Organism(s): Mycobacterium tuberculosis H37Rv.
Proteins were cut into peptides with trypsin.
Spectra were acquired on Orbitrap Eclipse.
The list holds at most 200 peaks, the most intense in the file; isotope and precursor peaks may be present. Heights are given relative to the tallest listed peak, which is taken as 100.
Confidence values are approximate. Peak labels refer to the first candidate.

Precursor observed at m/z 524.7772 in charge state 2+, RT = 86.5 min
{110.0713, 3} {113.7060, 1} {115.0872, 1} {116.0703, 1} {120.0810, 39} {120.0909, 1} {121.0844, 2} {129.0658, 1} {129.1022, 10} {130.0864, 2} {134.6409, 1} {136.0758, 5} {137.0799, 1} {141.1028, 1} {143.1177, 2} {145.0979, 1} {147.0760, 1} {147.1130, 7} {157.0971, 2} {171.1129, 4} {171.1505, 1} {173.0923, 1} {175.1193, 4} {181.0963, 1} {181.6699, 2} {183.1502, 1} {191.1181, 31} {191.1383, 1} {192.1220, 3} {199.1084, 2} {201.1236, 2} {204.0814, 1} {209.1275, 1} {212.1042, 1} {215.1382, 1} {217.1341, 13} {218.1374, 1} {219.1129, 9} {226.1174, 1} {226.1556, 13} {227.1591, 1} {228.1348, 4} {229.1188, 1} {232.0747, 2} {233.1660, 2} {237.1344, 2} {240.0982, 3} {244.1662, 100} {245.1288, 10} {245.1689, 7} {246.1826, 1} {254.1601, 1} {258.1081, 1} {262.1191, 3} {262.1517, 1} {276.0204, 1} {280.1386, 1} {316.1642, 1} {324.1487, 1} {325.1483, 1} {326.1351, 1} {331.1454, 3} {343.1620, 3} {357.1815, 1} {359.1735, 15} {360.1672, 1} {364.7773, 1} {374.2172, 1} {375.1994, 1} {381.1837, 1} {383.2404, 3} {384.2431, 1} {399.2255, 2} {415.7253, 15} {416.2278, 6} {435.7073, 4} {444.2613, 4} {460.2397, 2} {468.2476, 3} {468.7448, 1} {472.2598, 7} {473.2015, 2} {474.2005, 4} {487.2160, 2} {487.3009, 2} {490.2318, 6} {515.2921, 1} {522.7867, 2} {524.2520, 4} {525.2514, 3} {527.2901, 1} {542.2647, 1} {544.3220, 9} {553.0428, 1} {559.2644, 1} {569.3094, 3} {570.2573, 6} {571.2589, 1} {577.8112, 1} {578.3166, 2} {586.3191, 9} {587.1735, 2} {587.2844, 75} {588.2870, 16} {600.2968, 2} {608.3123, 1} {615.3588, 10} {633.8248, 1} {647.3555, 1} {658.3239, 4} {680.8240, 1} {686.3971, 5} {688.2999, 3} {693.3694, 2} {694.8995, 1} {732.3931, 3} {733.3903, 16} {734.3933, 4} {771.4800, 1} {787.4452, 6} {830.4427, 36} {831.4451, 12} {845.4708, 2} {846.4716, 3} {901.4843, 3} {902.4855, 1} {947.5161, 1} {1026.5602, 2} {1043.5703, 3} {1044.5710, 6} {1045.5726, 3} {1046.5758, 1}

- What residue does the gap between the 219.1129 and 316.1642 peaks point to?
  It works out to 97.0513, which fits proline (P) (residue mass 97.0528).

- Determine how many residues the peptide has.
  9 residues long.

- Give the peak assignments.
  y1 +K (147.11) | y2 +P (244.17) | y5 +NLD (586.32) | y6 +F (733.39) | y7 +P (830.44) | y7++ (415.73) | y8 +A (901.48) | b2 +FA (219.11) | b3 +P (316.16) | y1-H2O (129.10) | y1-NH3 (130.09) | y2-H2O (226.16) | b5-H2O (559.26) | a2 (191.12) | int(LD-CO) (201.12) | int(PF-CO) (217.13) | int(NL) (228.13) | int(LD) (229.12) | int(PF) (245.13) | int(FN) (262.12) | int(NLD) (343.16) | int(PFN) (359.17) | int(PFNL) (472.26) | int(FNLD) (490.23) | int(PFNLD) (587.28) | Imm-F (120.08) | Imm-F iso1 (121.08) | a2 iso1 (192.12) | int(PF-CO) iso1 (218.14) | y2-H2O iso1 (227.16) | y2 iso1 (245.17) | y7++ iso1 (416.23) | int(PFNLD) iso1 (588.29) | y6 iso1 (734.39) | y7 iso1 (831.45) | y8 iso1 (902.49)

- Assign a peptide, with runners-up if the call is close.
  FAPFNLDPK (high)
Probably co-isolated: C(cam)AVLDEVTAAGLQAR (3+, m/z 525.27): y1 (175.12) | b2 (232.07) | b3 (331.15) | y3 (374.22) | y4 (487.30) | y5 (544.32) | y6 (615.36) | y7 (686.40) | b6 (688.30) | y8 (787.45)